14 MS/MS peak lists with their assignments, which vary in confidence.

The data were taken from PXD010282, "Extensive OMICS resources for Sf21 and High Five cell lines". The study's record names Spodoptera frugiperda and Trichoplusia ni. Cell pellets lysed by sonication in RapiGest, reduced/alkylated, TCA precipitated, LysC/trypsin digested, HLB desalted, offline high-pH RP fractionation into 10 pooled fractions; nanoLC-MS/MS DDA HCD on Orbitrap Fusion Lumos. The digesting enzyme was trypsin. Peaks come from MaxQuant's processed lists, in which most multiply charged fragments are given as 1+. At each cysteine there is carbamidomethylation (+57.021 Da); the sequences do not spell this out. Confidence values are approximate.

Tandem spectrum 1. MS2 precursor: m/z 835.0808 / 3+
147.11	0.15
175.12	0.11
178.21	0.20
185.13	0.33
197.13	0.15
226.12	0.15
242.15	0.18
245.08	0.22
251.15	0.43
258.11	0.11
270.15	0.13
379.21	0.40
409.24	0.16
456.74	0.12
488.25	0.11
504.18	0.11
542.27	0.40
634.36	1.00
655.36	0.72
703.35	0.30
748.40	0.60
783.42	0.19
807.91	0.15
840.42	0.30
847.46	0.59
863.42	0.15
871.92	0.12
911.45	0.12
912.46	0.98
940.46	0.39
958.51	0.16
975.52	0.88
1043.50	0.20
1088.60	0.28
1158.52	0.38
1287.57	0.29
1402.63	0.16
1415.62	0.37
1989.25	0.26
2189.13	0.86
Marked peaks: y5 634.36; b7 912.46; y8 975.52; b5 655.36; y6 748.40; y7 847.46; b2 251.15; b3 379.21; b4 542.27; b9 1158.52; b11 1415.62; b10 1287.57; y9 1088.60; int. DE 245.08; b8 1043.50; b6 783.42; int. IQ 242.15; y3 409.24; y8-NH3 958.51; y1 147.11; int. PQ 226.12; b7^2 456.74; int. QEMD 504.18; int. QE 258.11; int. PQYV 488.25
Best match: LHQYIQEMDEQIQVNPQYVK
Estimated confidence: almost certain, 99%
Runners-up: nothing close
Error: -0.3 ppm | Order taken from the database: L1-H2, P16-Q17, Y18-V19

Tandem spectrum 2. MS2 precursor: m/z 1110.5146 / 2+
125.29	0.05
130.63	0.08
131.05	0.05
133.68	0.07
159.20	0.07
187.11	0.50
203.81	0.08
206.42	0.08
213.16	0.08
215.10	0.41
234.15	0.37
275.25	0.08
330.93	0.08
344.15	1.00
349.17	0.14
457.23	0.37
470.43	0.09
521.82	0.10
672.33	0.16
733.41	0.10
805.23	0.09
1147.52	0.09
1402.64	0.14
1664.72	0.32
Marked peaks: b3 344.15; a2 187.11; b2 215.10; y2 234.15; b4 457.23; y15 1664.72; y3 349.17; y13 1402.64; y7 733.41; int. IV 213.16
Best match: DVEIVDFSCGNNHTVAIDSK
Estimated confidence: highly likely, 90%
Runners-up: nothing close
Error: -0.8 ppm | Order taken from the database: D1-V2, D6-F7, S8-H13, T14-I17, S19-K20

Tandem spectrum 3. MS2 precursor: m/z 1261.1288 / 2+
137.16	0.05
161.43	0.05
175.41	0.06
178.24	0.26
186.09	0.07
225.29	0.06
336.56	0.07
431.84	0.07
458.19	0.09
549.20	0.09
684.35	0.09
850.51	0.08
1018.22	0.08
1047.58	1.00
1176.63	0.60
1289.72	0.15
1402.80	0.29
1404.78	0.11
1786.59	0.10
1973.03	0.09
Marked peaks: y10 1047.58; y11 1176.63; y13 1402.80; y12 1289.72; int. PTGSD 458.19; b5 549.20; y19 1973.03
Best match: TDAM(+15.99)NPTGSDILIEPTSAGFVQLK
Estimated confidence: about even, 60%
Runners-up: nothing close

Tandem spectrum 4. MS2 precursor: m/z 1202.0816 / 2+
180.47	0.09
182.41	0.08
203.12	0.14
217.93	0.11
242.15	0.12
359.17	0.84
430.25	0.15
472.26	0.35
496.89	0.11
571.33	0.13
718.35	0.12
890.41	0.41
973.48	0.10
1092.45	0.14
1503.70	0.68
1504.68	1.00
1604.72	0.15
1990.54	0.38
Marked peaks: b3 359.17; y7 890.41; b4 472.26; y3 430.25; y14 1604.72; a2 203.12; b5 571.33; int. QL 242.15
Best match: MVQLVDLTPVTNSDMEEAPWK
Estimated confidence: highly likely, 90%
Runners-up: nothing close
Error: -0.5 ppm | Order taken from the database: M1-Q3, D6-L7, T8-D14, M15-A18, P19-K21

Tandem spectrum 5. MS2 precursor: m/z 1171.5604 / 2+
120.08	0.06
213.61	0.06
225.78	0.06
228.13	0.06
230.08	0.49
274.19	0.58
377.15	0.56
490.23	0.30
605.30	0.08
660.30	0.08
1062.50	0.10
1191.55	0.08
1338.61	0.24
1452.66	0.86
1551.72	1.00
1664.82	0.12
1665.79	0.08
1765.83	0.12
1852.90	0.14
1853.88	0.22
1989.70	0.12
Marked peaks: y13 1551.72; y12 1452.66; y2 274.19; b3 377.15; b2 230.08; b4 490.23; y11 1338.61; y16 1852.90; y14 1664.82; y15 1765.83; y9 1062.50; y5 605.30; y10 1191.55; b6-H2O 660.30; int. NI 228.13; imm F 120.08
Best match: DNFISTIVNFETENITDDVR
Estimated confidence: almost certain, 99%
Runners-up: nothing close
Error: -0.5 ppm | Order taken from the database: D1-N2, T12-I15, T16-D18, V19-R20

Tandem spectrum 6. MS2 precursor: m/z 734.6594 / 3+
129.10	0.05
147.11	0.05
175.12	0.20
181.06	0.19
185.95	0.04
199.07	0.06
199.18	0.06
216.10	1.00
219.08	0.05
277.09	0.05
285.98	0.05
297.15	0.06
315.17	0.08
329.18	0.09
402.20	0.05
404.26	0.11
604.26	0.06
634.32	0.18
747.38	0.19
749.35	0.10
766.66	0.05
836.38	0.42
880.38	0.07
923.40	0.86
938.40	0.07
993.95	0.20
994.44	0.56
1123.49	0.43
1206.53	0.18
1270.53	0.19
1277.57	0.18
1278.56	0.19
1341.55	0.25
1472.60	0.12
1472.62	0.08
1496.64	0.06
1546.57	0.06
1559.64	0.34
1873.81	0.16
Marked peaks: b2 216.10; y8 923.40; y9 994.44; y10 1123.49; y7 836.38; y14 1559.64; y12 1341.55; y1 175.12; y18^2 993.95; y11 1270.53; y5 634.32; y12-CH4SO 1277.57; y11-CH4SO 1206.53; y17 1873.81; y13 1472.60; y3 404.26; y6 749.35; b3 329.18; int. LNS 315.17; y16^2 880.38; b2-NH3 199.07; int. LNS-H2O 297.15; int. SM 219.08; int. NSLS 402.20; int. M(+15.99)E 277.09
Best match: SQLNSLSMAM(+15.99)EASSDDDTKR
Estimated confidence: almost certain, 98%
Runners-up: nothing close
Error: -0.6 ppm | Order taken from the database: S1-Q2, S5-L6, T18-K19

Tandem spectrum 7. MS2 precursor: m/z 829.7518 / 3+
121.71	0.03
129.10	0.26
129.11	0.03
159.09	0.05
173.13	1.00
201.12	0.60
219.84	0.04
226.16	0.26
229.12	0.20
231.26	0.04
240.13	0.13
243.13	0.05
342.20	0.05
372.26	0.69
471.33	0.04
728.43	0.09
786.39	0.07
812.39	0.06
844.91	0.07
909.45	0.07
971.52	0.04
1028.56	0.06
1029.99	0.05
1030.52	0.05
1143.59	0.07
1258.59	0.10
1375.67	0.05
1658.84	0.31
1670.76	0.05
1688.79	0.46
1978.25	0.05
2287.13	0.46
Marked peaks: a2 173.13; y3 372.26; b2 201.12; y20 2287.13; y15 1688.79; y1-H2O 129.10; int. KP 226.16; int. VE 229.12; y11 1258.59; y6 728.43; y10 1143.59; y15^2 844.91; y9 1028.56; int. EL 243.13; imm W 159.09; int. VEL 342.20; y15-H2O 1670.76; y8 971.52; y4 471.33
Best match: TVVELEKPADFDDGGWQEVPKK
Estimated confidence: highly likely, 90%
Runners-up: nothing close
Error: +0.3 ppm | Order taken from the database: T1-V2, V3-K7, P8-F11, G15-W16, Q17-E18, P20-K22

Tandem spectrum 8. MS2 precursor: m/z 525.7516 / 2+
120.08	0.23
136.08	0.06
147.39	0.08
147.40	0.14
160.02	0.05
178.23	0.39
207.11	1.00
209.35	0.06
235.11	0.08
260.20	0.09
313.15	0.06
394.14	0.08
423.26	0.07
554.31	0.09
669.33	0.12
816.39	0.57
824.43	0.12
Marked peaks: a2 207.11; y6 816.39; imm F 120.08; y5 669.33; y2 260.20; y4 554.31; b2 235.11; int. FDM 394.14; y3 423.26; imm Y 136.08
Best match: SFFDMYLK
Estimated confidence: almost certain, 99%
Runners-up: nothing close
Error: -0.5 ppm | Order taken from the database: S1-F2, L7-K8

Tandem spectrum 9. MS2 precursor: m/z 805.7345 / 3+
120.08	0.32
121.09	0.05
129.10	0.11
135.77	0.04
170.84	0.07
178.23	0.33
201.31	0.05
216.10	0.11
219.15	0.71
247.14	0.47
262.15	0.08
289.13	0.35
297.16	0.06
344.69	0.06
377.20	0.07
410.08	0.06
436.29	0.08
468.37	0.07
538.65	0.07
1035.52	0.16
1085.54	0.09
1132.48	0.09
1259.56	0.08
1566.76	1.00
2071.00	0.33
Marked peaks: y13 1566.76; a2 219.15; b2 247.14; int. CK 289.13; imm F 120.08; y1-H2O 129.10; int. SQ 216.10; int. KPPL 436.29; y3 377.20
Best match: FVVSQCKPPLKDEFDFTTEK
Estimated confidence: highly likely, 90%
Runners-up: nothing close
Error: -0.5 ppm | Order taken from the database: F1-V2, V3-K7, P8-T17, T18-K20

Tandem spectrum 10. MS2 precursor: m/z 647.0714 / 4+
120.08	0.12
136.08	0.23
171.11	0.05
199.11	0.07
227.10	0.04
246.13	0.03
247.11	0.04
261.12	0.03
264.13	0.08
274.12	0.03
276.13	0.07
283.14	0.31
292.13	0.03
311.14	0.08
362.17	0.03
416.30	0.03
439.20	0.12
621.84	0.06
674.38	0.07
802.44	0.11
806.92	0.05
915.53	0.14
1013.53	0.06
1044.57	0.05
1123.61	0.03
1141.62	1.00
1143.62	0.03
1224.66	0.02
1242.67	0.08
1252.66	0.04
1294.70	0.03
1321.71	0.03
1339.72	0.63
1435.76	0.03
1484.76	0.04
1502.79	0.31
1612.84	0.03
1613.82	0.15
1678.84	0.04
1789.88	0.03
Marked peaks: imm F 120.08; y14 1678.84; y12 1435.76; y15-NH3 1789.88
Best match: FNDLAAFQNEFADVSKEEQVKR
Estimated confidence: about even, 60%
Runners-up: nothing close

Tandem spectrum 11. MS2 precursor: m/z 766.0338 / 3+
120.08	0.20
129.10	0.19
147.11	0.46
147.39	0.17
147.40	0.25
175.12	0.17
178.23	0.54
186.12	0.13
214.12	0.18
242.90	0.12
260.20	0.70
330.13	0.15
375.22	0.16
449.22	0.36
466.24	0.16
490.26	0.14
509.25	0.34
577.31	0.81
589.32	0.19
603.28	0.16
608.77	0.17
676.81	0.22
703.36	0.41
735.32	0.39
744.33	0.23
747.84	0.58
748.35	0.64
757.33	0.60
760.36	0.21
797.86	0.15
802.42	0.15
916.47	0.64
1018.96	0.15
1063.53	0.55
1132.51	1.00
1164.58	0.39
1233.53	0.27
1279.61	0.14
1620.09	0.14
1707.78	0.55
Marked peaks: b9 1132.51; b4 577.31; y2 260.20; b12^2 iso1 748.35; y8 916.47; b12^2 747.84; b14 1707.78; y9 1063.53; y1 147.11; y6 703.36; y10 1164.58; b3 449.22; b8^2 509.25; b10 1233.53; p-NH3^3 760.36; imm F 120.08; y1-H2O 129.10; y5 589.32; int. NV 214.12; b10-NH3^2 608.77; y3 375.22; b17^2 1018.96; int. VDD 330.13; y7 802.42; y11 1279.61; y4 490.26; int. NV-CO 186.12
Best match: REYKPNNDDTFNVNVDDIK
Estimated confidence: almost certain, 99%
Runners-up: nothing close
Error: +1.2 ppm | Order taken from the database: R1-Y3, P5-D8

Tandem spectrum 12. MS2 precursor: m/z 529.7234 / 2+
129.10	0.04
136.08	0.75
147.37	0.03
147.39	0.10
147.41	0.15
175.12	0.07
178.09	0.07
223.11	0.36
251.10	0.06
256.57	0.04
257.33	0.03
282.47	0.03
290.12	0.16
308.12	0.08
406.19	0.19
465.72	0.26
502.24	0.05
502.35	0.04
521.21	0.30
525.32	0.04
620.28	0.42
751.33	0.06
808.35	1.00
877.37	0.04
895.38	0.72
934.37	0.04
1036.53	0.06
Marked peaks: y7 808.35; imm Y 136.08; y8 895.38; y5 620.28; a2 223.11; y4 521.21; y3 406.19; b3-H2O 290.12; b3 308.12; y1 175.12; y6 751.33; b2 251.10; y8-H2O 877.37
Best match: YSGMVDCAR
Estimated confidence: almost certain, 99%
Runners-up: nothing close
Error: +0.1 ppm | Order taken from the database: C7-A8

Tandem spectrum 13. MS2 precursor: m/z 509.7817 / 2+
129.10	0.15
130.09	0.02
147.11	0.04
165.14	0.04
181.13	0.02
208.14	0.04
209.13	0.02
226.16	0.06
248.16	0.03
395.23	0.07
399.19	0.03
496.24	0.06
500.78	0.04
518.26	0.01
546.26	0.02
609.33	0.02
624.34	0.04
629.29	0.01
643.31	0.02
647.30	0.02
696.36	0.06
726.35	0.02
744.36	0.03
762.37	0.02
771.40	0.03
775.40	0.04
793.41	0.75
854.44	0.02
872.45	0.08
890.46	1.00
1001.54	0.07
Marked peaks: y8 890.46; y7 793.41; y1-H2O 129.10; b8 872.45; y3 395.23; b2 226.16; y6 696.36; int. PPSVD 496.24; y1 147.11; b6 624.34; y7-H2O 775.40; p-H2O^2 500.78; b2-H2O 208.14; y2 248.16; int. PSVD 399.19; b7 771.40; int. PPSVDF 643.31; int. PSVDF 546.26; b2-NH3 209.13; y5 609.33; y1-NH3 130.09; b8-H2O 854.44; int. PSVDFT 647.30
Best match: KPPSVDFTK
Estimated confidence: almost certain, 99%
Runners-up: nothing close
Error: -0.6 ppm | Order taken from the database: V5-D6

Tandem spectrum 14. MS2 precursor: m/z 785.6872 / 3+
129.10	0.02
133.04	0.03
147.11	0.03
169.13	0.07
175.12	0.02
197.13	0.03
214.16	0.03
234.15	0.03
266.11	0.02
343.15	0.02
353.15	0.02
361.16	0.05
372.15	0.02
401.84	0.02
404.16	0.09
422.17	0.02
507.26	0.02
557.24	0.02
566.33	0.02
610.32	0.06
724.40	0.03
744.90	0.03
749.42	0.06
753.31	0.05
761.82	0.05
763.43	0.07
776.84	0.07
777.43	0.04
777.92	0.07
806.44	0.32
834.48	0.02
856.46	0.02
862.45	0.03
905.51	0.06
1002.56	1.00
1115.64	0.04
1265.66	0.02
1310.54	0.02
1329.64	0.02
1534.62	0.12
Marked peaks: y10 1002.56; y8 806.44; int. PV-CO 169.13; y7 749.42; y9 905.51; b3 361.16; y1 147.11; y2 234.15; int. PV 197.13; a1 133.04; y1-H2O 129.10; b3-H2O 343.15
Best match: CTVAETESEEGCPVGPGFTLSK
Estimated confidence: highly likely, 90%
Runners-up: nothing close
Error: -0.4 ppm | Order taken from the database: C1-V3, A4-C12, P16-L20